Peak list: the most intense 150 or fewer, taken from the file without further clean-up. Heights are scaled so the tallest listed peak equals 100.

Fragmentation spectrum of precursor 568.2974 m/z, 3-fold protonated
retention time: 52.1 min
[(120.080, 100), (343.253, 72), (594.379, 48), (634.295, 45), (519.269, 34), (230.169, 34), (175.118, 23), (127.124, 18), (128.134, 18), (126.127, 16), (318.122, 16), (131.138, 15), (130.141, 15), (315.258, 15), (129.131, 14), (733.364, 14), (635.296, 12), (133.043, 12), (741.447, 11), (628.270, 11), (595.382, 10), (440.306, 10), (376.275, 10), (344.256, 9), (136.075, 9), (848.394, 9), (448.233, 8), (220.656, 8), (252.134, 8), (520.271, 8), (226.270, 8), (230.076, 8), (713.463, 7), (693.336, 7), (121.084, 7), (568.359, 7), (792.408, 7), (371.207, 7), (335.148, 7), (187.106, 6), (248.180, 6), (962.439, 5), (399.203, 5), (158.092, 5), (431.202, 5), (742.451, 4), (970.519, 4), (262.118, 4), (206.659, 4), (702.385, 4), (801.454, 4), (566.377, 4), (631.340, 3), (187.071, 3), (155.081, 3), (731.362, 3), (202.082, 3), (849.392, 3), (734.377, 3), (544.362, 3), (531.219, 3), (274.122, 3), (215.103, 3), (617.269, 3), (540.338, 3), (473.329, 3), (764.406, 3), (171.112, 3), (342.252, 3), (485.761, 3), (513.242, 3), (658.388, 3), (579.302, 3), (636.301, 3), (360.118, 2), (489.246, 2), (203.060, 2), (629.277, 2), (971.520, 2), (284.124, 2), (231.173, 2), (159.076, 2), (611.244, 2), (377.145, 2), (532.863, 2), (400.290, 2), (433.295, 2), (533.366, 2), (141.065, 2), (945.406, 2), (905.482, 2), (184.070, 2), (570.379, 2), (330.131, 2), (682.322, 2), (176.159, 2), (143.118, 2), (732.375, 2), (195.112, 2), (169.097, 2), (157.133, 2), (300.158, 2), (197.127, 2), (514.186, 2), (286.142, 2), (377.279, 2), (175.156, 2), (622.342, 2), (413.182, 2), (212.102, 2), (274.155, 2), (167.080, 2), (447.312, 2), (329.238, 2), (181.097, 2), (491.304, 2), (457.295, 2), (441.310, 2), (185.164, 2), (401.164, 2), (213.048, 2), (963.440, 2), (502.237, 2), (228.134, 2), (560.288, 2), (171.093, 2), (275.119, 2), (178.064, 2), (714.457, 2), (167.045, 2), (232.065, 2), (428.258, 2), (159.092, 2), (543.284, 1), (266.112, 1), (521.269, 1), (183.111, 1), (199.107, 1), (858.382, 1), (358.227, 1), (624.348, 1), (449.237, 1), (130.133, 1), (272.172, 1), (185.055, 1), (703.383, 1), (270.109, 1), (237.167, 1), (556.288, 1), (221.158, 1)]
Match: [+229.1629]-LPPGFNDVDALC[+57.0215]R
Confidence in the match: confident
Alternatives: none in contention
Mods: a TMT 6/10/11-plex tag on the N-terminus and carbamidomethylation on C12
Calculated monoisotopic mass: 1701.8711 Da
Protein match: Ribonucleoprotein PTB-binding 1 (RAVER1, Q8IY67)
Position in protein: 228-240
Residues whose order the peaks leave open: P3-G4
Peak assignments:
- 120.080: Imm-F
- 121.084: Imm-F isotope
- 126.127: reporter
- 127.124: reporter
- 128.134: reporter
- 129.131: reporter
- 130.133: reporter
- 130.141: reporter
- 131.138: reporter
- 133.043: Imm-C(cam)
- 155.081: int PG
- 158.092: y1-NH3
- 159.076: int DA-CO
- 175.118: y1
- 187.071: int DA
- 187.106: int DV-CO
- 195.112: int PP
- 202.082: int ND-CO
- 215.103: int DV
- 230.076: int ND
- 230.169: whole tag
- 231.173: whole tag isotope
- 252.134: int PPG
- 262.118: int FN
- 274.122: int LC[+57.0215]
- 315.258: a1
- 318.122: y2-NH3
- 330.131: int DVD
- 335.148: y2
- 343.253: b1
- 344.256: b1 isotope
- 377.145: int FND
- 399.203: int PPGF
- 401.164: int DVDA
- 431.202: y3-NH3
- 440.306: b2
- 441.310: b2 isotope
- 448.233: y3
- 449.237: y3 isotope
- 502.237: y4-NH3
- 513.242: int PPGFN
- 519.269: y4
- 520.271: y4 isotope
- 521.269: y4 2nd isotope
- 531.219: int PGFND
- 594.379: b4
- 595.382: b4 isotope
- 617.269: y5-NH3
- 628.270: int PPGFND
- 629.277: int PPGFND isotope
- 634.295: y5
- 635.296: y5 isotope
- 636.301: y5 2nd isotope
- 733.364: y6
- 741.447: b5
- 742.451: b5 isotope
- 848.394: y7
- 849.392: y7 isotope
- 945.406: y8-NH3
- 962.439: y8
- 963.440: y8 isotope
- 970.519: b7
- 971.520: b7 isotope

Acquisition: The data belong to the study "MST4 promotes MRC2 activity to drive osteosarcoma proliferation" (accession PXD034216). Sample source (organism): Homo sapiens. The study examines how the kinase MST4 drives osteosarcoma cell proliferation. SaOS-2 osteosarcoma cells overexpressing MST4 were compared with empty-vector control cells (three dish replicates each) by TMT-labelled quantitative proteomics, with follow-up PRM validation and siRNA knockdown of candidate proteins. Sample conditions: strain: SaOS-2; material: osteosarcoma cells; tmt mix: MST4 overexpression and empty vector control, three replicates each. Digested with trypsin. Measured on Orbitrap Fusion (HCD).